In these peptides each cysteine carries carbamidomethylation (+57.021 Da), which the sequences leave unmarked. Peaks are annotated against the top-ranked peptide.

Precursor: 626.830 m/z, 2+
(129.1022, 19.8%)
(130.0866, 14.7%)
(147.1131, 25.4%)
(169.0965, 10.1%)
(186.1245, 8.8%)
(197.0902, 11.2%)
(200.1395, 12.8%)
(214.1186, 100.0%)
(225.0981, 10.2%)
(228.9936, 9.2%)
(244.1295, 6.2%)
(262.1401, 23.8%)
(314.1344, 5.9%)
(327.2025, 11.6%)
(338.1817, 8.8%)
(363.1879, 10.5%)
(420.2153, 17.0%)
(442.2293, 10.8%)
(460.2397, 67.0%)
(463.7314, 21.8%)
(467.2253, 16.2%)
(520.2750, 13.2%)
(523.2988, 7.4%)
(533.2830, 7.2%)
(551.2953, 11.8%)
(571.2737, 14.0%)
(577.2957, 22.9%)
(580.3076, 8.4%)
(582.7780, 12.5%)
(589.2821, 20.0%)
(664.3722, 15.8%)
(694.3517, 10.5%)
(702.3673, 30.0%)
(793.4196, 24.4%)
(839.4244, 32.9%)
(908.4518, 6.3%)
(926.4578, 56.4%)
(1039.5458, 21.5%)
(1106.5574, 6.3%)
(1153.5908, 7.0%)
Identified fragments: 129.1022 is y1-18, 130.0866 is y1-17, 147.1131 is y1, 186.1245 is a2, 197.0902 is b2-17, 214.1186 is b2, 225.0981 is internal-SH, 244.1295 is y2-18, 262.1401 is y2, 314.1344 is internal-PTD, 327.2025 is b3, 338.1817 is internal-ISH, 363.1879 is y3, 420.2153 is y7^2+, 442.2293 is y4-18, 460.2397 is y4, 463.7314 is y8^2+, 467.2253 is internal-SHLE, 520.2750 is y9^2+, 523.2988 is a5, 533.2830 is b5-18, 551.2953 is b5, 571.2737 is y5-18, 577.2957 is y10^2+, 589.2821 is y5, 664.3722 is b6, 702.3673 is y6, 793.4196 is b7, 839.4244 is y7, 908.4518 is y8-18, 926.4578 is y8, 1039.5458 is y9, 1106.5574 is b10, 1153.5908 is y10
ID: VNISHLEPTDK
Reliability: 0.99
Modifications: none | Calculated monoisotopic mass: 1251.6459 Da | Bonds covered: 10 of 10 | Measured neutral mass: 1251.645 Da | Residues whose order the peaks leave open: none

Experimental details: Experimental condition: organism: Metallosphaera javensis; material: whole cells; treatment: none (host monoculture). For digestion, trypsin was used. Fragmentation: HCD; instrument: Orbitrap Exploris 480.